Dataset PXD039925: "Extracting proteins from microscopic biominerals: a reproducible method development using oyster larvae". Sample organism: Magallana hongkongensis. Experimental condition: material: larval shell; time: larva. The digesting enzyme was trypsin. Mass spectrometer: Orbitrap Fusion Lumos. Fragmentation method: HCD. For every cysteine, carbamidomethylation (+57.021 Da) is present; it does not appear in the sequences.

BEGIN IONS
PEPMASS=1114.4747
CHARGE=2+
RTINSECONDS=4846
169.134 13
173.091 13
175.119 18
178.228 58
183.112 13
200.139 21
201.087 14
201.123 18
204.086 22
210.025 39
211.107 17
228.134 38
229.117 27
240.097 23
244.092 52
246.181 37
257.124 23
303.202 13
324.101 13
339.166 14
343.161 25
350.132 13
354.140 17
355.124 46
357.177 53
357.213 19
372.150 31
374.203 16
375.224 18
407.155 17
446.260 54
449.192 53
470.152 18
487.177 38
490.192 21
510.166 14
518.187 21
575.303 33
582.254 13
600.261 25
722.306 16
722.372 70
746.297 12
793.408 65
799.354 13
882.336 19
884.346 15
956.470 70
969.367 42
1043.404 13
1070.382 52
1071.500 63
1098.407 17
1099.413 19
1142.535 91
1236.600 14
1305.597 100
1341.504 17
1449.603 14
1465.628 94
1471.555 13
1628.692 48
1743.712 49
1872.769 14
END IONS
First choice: IDQQDYCYADYAFEAEVK
Posterior probability: 0.99
Mods: only the fixed ones
Formula: C99H138N22O35S
Monoisotopic mass: 2226.9416 Da
Cleavages seen: 15 of 17
Protein: NTR domain-containing protein (A0A8W8M4Z4)
Fragment assignments: 173.091 -> int EA-CO, 201.087 -> int EA, 201.123 -> a2, 211.107 -> b2-H2O, 229.117 -> b2, 244.092 -> int DQ, 246.181 -> y2, 257.124 -> int QQ, 324.101 -> int YC, 339.166 -> b3-H2O, 350.132 -> int YAD, 357.177 -> b3, 357.213 -> y3-H2O, 372.150 -> int DQQ, 375.224 -> y3, 407.155 -> int QDY, 446.260 -> y4, 487.177 -> int DQQD, 510.166 -> int CYAD, 575.303 -> y5, 582.254 -> b5-H2O, 600.261 -> b5, 722.372 -> y6, 746.297 -> b6-NH3, 793.408 -> y7, 956.470 -> y8, 1071.500 -> y9, 1142.535 -> y10, 1305.597 -> y11, 1465.628 -> y12, 1628.692 -> y13, 1743.712 -> y14